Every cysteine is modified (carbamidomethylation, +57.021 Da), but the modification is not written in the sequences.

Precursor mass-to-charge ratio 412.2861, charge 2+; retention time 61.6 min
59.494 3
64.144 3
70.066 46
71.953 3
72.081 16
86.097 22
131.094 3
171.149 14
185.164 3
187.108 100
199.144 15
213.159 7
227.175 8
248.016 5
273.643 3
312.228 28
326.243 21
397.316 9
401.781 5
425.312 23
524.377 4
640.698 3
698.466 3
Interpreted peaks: y2 +PA = 187.11, b2 +VV = 199.14, b3 +I = 312.23, b4 +L = 425.31, b5 +V = 524.38, a2 = 171.15, a4 = 397.32, int(VI-CO) = 185.16, int(VI) = 213.16, int(IL) = 227.18, int(VIL) = 326.24, P immonium = 70.07, V immonium = 72.08, L/I immonium = 86.10
Match: VVILVIPA - 0.98
PTMs: none
Formula: C41H74N8O9
Precursor error: -0.3 ppm
Neutral mass: 822.558 Da
Residues whose order the peaks leave open: P7-A8

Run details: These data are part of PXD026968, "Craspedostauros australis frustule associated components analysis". Sample origin: Craspedostauros australis. Urea/DTT frustule extract or anion-exchange purified FACs run on 6% SDS-PAGE, bands or gel pieces excised, in-gel trypsin digest; nanoLC C18 (30 or 90 min gradient) on Q Exactive HF, DDA. Recorded for this sample: material: frustule (cell wall) extract. Proteins were digested with trypsin. The spectra were recorded on Q Exactive HF.